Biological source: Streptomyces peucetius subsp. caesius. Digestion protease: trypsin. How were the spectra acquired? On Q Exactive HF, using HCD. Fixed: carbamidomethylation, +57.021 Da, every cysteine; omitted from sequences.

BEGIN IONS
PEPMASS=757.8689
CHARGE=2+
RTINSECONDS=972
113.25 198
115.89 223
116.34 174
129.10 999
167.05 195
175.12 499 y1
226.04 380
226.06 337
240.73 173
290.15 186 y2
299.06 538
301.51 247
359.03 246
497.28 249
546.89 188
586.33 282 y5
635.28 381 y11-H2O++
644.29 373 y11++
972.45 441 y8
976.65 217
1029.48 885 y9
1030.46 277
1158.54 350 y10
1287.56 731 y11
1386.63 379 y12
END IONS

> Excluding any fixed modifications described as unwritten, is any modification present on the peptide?
Modifications to report: none.

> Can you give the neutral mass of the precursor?
1513.723 Da, which is the difference m/z − 1.00728 multiplied by 2.

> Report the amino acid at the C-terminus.
Arginine (R).

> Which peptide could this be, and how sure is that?
KVEEGPECPAKDR [99%]